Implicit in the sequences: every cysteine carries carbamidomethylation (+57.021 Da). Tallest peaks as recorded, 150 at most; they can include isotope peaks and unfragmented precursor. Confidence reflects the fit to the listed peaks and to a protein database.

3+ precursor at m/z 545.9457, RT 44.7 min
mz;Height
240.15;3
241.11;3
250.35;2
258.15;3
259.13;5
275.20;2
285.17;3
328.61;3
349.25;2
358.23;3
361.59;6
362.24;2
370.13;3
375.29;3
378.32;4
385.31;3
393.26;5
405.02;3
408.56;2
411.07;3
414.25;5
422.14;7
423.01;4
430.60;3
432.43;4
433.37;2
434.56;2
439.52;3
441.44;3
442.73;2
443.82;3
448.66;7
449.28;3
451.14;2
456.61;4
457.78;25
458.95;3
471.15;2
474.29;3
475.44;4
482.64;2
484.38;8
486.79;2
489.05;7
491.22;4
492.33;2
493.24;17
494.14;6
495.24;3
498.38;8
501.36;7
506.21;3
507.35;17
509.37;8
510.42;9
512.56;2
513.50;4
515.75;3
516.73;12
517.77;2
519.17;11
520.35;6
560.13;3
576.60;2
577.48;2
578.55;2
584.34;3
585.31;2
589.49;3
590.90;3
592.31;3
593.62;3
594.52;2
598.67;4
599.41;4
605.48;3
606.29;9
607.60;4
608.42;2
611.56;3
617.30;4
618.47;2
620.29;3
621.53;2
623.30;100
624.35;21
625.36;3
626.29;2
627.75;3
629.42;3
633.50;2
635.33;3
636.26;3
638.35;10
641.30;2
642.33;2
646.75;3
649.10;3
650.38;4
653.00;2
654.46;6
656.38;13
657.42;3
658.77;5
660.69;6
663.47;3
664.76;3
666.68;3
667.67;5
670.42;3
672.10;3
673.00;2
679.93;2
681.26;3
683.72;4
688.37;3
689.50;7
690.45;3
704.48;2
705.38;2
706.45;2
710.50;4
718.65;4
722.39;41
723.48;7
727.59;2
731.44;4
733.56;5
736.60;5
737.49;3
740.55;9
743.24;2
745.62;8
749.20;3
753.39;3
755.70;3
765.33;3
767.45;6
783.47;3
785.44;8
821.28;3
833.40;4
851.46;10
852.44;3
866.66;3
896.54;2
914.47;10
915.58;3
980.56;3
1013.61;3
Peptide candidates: {"(+27.99)-KKELEEEVSNFQK": 0.75, "K(+27.99)KELEEEVSNFQK": 0.10}
The doubt is over which residue is modified.
Peak annotations (best match): {"275.20": "y2", "285.17": "b2", "414.25": "b3", "457.78": "b7^2", "498.38": "b8-H2O^2", "507.35": "b8^2", "606.29": "y5-NH3", "623.30": "y5", "624.35": "y5+i", "638.35": "b5-H2O", "656.38": "b5", "657.42": "b5+i", "722.39": "y6", "723.48": "y6+i", "740.55": "y12^2", "785.44": "b6", "851.46": "y7", "852.44": "y7+i", "914.47": "b7", "915.58": "b7+i", "1013.61": "b8"}

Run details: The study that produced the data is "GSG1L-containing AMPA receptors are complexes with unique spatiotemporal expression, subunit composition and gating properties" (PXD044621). The specimen is from Rattus norvegicus. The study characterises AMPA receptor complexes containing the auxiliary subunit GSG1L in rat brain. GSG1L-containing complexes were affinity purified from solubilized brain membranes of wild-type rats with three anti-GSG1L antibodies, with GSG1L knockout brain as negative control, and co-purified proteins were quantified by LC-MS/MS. Affinity purification from solubilized rat brain membranes; SDS-PAGE, silver stain, lanes cut in two, in-gel trypsin digestion; nano-LC C18 reversed phase, Orbitrap Elite, positive ESI, CID top-10 data-dependent acquisition. The sample: material: brain membranes; extract: affinity purified protein complexes, in-gel tryptic digest. The peptides come from proteins digested with trypsin. Source instrument: LTQ Orbitrap Elite. Fragment tolerance: 0.5 m/z.